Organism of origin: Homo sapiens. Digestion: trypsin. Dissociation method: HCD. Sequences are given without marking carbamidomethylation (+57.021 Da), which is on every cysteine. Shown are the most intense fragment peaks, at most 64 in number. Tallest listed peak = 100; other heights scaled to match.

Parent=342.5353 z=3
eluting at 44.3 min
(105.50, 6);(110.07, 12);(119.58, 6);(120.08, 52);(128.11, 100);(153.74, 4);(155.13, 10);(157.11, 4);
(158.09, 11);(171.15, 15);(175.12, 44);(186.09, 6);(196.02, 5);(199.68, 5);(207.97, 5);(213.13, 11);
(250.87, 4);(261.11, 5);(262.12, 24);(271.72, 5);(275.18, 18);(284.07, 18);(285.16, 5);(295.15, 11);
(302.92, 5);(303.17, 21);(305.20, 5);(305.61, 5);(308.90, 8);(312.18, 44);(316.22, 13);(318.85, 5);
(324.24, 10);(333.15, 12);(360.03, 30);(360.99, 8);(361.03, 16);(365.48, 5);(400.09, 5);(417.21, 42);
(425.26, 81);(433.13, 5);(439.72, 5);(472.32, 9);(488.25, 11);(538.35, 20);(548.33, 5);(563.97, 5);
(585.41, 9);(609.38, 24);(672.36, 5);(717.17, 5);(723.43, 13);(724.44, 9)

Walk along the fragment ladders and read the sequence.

The precursor at m/z 342.5353, charge 3+, has a neutral mass of 1024.584 Da.

The y ladder begins at 19.018 (water plus a proton) and is read from the C-terminus:
y1 175.12: +156.10 = R
y2 312.18: +137.06 = H
y3 425.26: +113.08 = L/I
y4 538.35: +113.09 = L/I
y5 609.38: +71.03 = A
y6 723.43: +114.05 = N
Subtracting the last y ion from MH+: 302.16 = an unresolved gap

For the b series, read from the N-terminus and start from a proton (1.007):
b? 303.17: +302.16 = an unresolved gap
b? 417.21: +114.04 = N
b? 488.25: +71.04 = A

These steps get as far as {302.16}NALLHR, leaving the gaps open. Leu and Ile weigh the same, so both are written L.

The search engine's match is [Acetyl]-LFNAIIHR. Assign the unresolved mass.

Gap 302.16 -> [Acetyl]-LF (302.163)
Total: 1024.582 Da calculated, 1024.584 Da from the precursor.

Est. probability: 0.99
Assignments:
a1+: 128.11
y3+: 425.26
Imm-F: 120.08
y2+: 312.18
y1+: 175.12
b3+: 417.21
y5+: 609.38
int(FN): 262.12
b2+: 303.17
y4+: 538.35
a2+: 275.18
y6+: 723.43
Imm-H: 110.07
int(FNA): 333.15
y1-NH3+: 158.09
y2-NH3+: 295.15
y3++: 213.13
b4+: 488.25
int(NA): 186.09
y5++: 305.20
b2-H2O+: 285.16
y1-H2O+: 157.11